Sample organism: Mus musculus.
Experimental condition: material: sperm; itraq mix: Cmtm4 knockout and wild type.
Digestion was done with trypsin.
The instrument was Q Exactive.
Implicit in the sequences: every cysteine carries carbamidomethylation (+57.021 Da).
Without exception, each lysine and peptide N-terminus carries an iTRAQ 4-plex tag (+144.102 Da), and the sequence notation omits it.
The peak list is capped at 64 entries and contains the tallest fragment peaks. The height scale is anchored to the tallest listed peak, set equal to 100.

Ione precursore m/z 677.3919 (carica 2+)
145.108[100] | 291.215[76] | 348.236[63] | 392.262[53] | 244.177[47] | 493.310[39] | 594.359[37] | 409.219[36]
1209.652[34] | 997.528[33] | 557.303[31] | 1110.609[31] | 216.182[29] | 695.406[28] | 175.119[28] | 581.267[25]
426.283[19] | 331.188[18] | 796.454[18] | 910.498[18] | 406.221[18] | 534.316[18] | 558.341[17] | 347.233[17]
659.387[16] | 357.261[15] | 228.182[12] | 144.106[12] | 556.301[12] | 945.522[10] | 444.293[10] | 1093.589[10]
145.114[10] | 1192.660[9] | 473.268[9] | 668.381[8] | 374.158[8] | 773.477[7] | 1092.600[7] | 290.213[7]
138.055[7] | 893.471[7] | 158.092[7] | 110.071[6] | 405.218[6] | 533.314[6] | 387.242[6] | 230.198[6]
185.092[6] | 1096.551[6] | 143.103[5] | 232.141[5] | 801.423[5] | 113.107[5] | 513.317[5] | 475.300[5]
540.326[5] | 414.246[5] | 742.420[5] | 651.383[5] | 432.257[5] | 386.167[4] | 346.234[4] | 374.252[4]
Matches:
* VLSNTTTTTK (confidence 0.99)
Mods: only the fixed ones; Elemental formula: C52[13C]6H104N14[15N]2O20; Share of listed intensity explained: 56%; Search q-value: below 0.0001; Taxon: Mus musculus; Neutral mass: 1352.769 Da; Order not shown by the fragments: none
Peak labels: tag ion at 145.108; a1 at 216.182; b1 at 244.177; y1 at 291.215; b2 at 357.261; y2-H2O at 374.252; y2 at 392.262; b3-H2O at 426.283; b3 at 444.293; y3-H2O at 475.300; y3 at 493.310; b4-H2O at 540.326; b4 at 558.341; y4 at 594.359; b5 at 659.387; y5 at 695.406; b6-H2O at 742.420; y6 at 796.454; y7-NH3 at 893.471; y7 at 910.498; y8 at 997.528; y9-H2O at 1092.600; y9-NH3 at 1093.589; y9 at 1110.609